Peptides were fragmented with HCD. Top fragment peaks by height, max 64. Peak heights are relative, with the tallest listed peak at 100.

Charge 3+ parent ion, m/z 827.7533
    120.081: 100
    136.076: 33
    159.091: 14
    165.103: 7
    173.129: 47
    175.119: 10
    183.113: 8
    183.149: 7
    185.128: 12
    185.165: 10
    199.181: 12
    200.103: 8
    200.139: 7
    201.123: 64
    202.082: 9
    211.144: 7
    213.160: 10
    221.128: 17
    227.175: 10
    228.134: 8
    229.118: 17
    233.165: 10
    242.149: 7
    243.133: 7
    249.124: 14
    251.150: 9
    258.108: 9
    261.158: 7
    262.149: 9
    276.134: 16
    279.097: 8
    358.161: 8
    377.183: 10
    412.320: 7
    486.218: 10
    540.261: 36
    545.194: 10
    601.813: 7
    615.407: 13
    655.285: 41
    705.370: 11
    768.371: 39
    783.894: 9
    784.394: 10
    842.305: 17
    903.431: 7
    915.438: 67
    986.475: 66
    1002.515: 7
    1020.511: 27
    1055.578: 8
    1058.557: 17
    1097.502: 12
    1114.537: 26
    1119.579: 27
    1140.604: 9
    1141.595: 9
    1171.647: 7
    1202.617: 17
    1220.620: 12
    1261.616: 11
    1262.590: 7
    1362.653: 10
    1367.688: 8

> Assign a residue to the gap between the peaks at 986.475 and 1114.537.
The step is 128.062; glutamine (Q) has residue mass 128.059 and matches it.

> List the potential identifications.
SLVDPNHSGLVTFQAFIDFMSR - 0.99

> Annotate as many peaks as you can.
immonium F at 120.081, a2 at 173.129, y1 at 175.119, b2-H2O at 183.113, int(LV-CO) at 185.165, int(QA) at 200.103, b2 at 201.123, int(LV) at 213.160, int(TF-CO) at 221.128, int(ID) at 229.118, int(FI-CO) at 233.165, int(TF) at 249.124, int(FI) at 261.158, y2 at 262.149, int(FQ) at 276.134, int(TFQ) at 377.183, y4 at 540.261, b12-H2O++ at 601.813, y5 at 655.285, y6 at 768.371, b15++ at 783.894, b15++ isotope at 784.394, y7 at 915.438, y8 at 986.475, b10 at 1020.511, y9-NH3 at 1097.502, y9 at 1114.537, b11 at 1119.579, b12-H2O at 1202.617, b12 at 1220.620, y10 at 1261.616, y11 at 1362.653, b13 at 1367.688

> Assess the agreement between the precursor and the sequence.
The calculated value is m/z 827.7459, and the resulting error is +9.0 ppm.

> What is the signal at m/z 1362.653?
Ion y11 is the peak at m/z 1362.653: the last 11 residues (TFQAFIDFMSR), charge 1+.